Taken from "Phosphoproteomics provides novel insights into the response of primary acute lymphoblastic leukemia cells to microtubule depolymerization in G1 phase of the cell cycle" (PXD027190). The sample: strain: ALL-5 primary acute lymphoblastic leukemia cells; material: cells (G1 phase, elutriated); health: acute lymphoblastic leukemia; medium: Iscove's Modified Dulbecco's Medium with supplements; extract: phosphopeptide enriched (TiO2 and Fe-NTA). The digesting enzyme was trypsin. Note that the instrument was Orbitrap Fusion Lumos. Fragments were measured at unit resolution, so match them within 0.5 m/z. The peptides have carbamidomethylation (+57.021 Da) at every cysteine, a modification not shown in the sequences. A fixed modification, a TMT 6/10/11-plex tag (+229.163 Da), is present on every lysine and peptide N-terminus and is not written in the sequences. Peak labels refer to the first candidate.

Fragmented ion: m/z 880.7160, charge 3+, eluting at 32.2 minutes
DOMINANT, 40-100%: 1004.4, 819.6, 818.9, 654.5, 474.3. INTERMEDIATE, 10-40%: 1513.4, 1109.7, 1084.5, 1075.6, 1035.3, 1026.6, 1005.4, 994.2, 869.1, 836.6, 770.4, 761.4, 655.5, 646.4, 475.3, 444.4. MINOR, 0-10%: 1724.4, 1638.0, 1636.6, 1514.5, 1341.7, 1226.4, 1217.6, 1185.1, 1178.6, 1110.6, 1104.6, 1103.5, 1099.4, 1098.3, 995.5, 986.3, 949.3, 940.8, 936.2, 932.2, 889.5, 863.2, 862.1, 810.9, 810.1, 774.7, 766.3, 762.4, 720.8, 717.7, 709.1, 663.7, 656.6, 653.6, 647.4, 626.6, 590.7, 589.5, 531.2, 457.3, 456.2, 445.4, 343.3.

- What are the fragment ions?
  474.3	y(4)
589.5	y(5)
646.4	y(6)
761.4	y(7)
889.5	y(8)
1004.4	y(9)
1103.5	y(10)
1217.6	y(11)
766.3	y(13)^2
994.2	y(17)^2
343.3	b(1)
444.4	b(2)
654.5	b(4)
995.5	b(7)
1109.7	b(8)
818.9	b(12)^2
1026.6	b(16)^2
456.2	y(4)-H2O
1178.6	b(9)-H3PO4
663.7	b(10)-H3PO4^2
810.1	b(12)-H2O^2
949.3	b(15)-H3PO4^2
1035.3	b(17)-H3PO4^2
626.6	a(4)
475.3	y(4) iso1
647.4	y(6) iso1
655.5	b(4) iso1
762.4	y(7) iso1
1005.4	y(9) iso1
1110.6	b(8) iso1

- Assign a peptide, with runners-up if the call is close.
  1. LTPLPEDNS[Phospho]M[Oxidation]NVDQDGDPSDR, 0.99